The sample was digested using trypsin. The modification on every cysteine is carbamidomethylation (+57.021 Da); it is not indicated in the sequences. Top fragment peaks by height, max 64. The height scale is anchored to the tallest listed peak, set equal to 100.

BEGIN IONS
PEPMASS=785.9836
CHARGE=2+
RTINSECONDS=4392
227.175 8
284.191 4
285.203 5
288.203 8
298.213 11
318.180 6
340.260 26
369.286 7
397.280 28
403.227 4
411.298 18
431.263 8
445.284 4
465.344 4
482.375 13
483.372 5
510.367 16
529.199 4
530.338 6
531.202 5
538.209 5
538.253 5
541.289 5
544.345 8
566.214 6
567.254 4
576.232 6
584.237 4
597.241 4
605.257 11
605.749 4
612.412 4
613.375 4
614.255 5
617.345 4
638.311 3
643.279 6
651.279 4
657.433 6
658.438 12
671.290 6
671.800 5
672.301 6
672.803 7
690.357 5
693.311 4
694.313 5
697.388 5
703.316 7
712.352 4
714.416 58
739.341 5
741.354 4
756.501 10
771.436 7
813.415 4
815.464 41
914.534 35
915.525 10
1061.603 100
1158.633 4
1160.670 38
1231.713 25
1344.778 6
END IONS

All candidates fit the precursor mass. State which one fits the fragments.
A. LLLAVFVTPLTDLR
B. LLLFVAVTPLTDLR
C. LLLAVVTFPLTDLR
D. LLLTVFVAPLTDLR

Option A. Count the b and y ions that match: 15 for A, 11 for B, 11 for C and 7 for D.

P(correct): 99%
Peak assignments: y9 at 1061.603; y6 at 714.416; y7 at 815.464; y10 at 1160.670; y8 at 914.534; int(LLAV) at 397.280; b3 at 340.260; y11 at 1231.713; b4 at 411.298; b5 at 510.367; int(LLA) at 298.213; b7 at 756.501; int(LAVF) at 431.263; y2 at 288.203; b2 at 227.175; b6 at 657.433; y12 at 1344.778; int(AVF) at 318.180; y6-17 at 697.388; y3 at 403.227